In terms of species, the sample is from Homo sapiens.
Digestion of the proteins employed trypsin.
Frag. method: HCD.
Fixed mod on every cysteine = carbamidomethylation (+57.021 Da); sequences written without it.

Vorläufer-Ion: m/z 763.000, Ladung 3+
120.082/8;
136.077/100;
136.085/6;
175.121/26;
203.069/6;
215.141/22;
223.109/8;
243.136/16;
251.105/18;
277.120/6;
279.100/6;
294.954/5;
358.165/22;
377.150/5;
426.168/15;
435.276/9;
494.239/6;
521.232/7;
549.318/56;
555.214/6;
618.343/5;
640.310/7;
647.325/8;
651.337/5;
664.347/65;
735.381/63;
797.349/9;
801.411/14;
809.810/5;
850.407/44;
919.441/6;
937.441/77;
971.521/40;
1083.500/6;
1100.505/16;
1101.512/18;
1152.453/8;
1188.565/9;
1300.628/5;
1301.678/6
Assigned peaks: y1 +R 175.121 | y3 +FI 435.276 | y4 +N 549.318 | y5 +N(deam) 664.347 | y6 +A 735.381 | y7 +D 850.407 | y8 +S 937.441 | y9 +Y 1100.505 | b2 +LE 243.136 | b3 +D 358.165 | b4 +Y 521.232 | b6 +FE 797.349 | y5-NH3 647.325 | y8-H2O 919.441 | y9-NH3 1083.500 | a2 215.141 | DS internal 203.069 | SY-CO internal 223.109 | SY internal 251.105 | FE internal 277.120 | DY internal 279.100 | N(deam)NF internal 377.150 | DYF internal 426.168 | EDYF internal 555.214 | imm. F 120.082 | imm. Y 136.077 | y9 13C 1101.512
Top hit: LEDYFETDSSYSDAN(deam)NFIR
Conf.: highly likely, 95%
Modifications: deamidation on N15
Formula: C100H139N23O39
Monoisotopic mass: 2285.9601 Da
Share of listed intensity explained: 84%
Organism: Homo sapiens
Neutral mass: 2285.978 Da
Residues the ladder does not order: L1-E2, F5-E6, T7-S10, F17-I18